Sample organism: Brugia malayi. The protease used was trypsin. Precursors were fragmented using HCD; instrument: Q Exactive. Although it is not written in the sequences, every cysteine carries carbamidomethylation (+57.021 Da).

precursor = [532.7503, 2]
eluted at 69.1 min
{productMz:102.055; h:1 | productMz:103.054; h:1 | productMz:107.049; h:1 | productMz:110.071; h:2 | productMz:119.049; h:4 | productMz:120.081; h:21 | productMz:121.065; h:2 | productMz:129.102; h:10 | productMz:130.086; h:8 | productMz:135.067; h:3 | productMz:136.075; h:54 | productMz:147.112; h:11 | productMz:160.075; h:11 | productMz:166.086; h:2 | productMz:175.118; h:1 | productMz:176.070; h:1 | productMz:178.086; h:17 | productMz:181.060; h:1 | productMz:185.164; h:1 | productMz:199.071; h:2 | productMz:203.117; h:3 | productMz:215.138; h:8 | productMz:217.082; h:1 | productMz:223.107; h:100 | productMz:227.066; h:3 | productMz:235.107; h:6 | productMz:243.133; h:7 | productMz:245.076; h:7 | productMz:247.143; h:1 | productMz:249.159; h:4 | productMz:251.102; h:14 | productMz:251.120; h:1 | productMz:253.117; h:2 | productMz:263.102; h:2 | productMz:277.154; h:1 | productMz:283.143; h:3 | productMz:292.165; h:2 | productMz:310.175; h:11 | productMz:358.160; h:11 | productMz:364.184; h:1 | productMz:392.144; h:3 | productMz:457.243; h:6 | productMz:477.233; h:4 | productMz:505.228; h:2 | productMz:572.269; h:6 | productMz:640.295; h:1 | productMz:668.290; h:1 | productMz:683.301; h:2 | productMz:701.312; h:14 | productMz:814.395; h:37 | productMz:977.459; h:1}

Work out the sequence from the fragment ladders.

With a charge of 2+, the precursor at m/z 532.7503 amounts to 1063.486 Da as a neutral molecule.

y ions read from the C-terminal end; the starting point is water plus a proton (19.018):
y1 147.112: +128.094 = K
y2 310.175: +163.063 = Y
y3 457.243: +147.068 = F
y4 572.269: +115.026 = D
y5 701.312: +129.043 = E
y6 814.395: +113.083 = L/I
y7 977.459: +163.064 = Y
The whole peptide (MH+) lies 87.03 above the last y ion, matching S

For the b series, read from the N-terminus and start from a proton (1.007):
b2 251.102: +250.095 = maybe S + Y; order not shown
b3 364.184: +113.082 = L/I

The matched peptide is SYLEDFYK, calculated mass 1063.486 Da. Note that the steps do not separate L from I.

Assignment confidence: 0.99
Fragment matches:
y1	147.112
y2	310.175
y3	457.243
y4	572.269
y5	701.312
y6	814.395
y7	977.459
b2	251.102
b3	364.184
y1-H2O	129.102
y1-NH3	130.086
y2-H2O	292.165
y5-H2O	683.301
a2	223.107
internal LE-CO	215.138
internal ED-CO	217.082
internal ED-H2O	227.066
internal DF-CO	235.107
internal LE	243.133
internal ED	245.076
internal YL-CO	249.159
internal DF	263.102
internal YL	277.154
internal LED	358.160
internal EDF	392.144
internal LEDF	505.228
E immonium	102.055
F immonium	120.081
Y immonium	136.075